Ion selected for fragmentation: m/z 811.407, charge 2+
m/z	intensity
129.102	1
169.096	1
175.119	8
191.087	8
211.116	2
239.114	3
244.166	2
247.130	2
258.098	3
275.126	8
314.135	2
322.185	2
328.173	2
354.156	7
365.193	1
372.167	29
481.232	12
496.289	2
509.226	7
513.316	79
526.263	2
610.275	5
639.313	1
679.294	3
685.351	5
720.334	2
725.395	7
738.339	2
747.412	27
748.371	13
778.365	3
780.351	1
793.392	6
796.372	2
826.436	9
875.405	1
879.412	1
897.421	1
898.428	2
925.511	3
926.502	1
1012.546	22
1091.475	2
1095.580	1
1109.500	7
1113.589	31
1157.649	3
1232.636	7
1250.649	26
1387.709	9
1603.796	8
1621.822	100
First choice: AYHHTSVTPDPAAVR, probability 99%
Modifications: none; Formula: C71H108N22O22; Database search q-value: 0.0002; Protein match: Nucleoid-associated protein Lsr2 (lsr3, A0ABY3Z489); Organism: Streptomyces rimosus
Explained peaks:
169.096 → internal-PA
175.119 → y1
239.114 → internal-HT
247.130 → internal-HH-CO
275.126 → internal-HH
314.135 → internal-TPD
354.156 → b3-H2O
372.167 → b3
481.232 → a4
496.289 → y5-NH3
509.226 → b4
513.316 → y5
610.275 → b5
679.294 → b6-H2O
685.351 → y13-H2O²⁺
725.395 → y7
778.365 → b7-H2O
796.372 → b7
826.436 → y8
879.412 → b8-H2O
897.421 → b8
925.511 → y9
1012.546 → y10
1095.580 → y11-H2O
1109.500 → b10
1113.589 → y11
1232.636 → y12-H2O
1250.649 → y12
1387.709 → y13

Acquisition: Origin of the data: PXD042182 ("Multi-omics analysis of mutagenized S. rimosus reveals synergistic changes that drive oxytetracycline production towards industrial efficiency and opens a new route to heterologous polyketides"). Sample origin: Streptomyces rimosus subsp. rimosus. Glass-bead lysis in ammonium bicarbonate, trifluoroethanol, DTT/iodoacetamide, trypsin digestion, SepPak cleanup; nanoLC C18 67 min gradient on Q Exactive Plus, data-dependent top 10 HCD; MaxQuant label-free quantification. Recorded for this sample: material: cells. Proteins were proteolysed with trypsin. The peak lists were processed by MaxQuant, which moves fragments of known charge to their 1+ m/z.